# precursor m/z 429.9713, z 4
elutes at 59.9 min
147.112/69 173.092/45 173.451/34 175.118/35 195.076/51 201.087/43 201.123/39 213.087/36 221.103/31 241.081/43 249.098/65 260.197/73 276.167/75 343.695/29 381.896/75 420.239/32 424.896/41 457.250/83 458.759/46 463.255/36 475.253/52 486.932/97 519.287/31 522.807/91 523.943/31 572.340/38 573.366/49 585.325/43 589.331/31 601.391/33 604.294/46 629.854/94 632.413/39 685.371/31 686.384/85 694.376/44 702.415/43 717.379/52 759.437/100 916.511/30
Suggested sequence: EEAEDVKAKLEAEGAK (confidence 0.99)
Precursor error: -1.0 ppm | Matched intensity: 49% | Backbone bonds with an ion: 10 of 15 | Source protein: Large ribosomal subunit protein bL12 (rplL, A0ABV1D9S3) | Residues: 105-120 | Stretches of unproven order: A8-K9, A12-A15
Labelled peaks:
mz,ion
486.932,y14(3+)
629.854,y12(2+)
522.807,y10(2+)
381.896,y11(3+)
147.112,y1
475.253,y5
717.379,y7
604.294,y6
458.759,y9(2+)
173.092,int(EA-28)
694.376,y13(2+)
241.081,b2-18
201.087,int(EA)
201.123,y2-17
572.340,y11(2+)
463.255,y13(3+)
420.239,y12(3+)
685.371,y13-18(2+)
916.511,y9

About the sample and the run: Recorded for this sample: material: cell lysate; treatment: vehicle (DMSO); time: 4 h. The proteins were cleaved with trypsin. Data acquired on Orbitrap Fusion.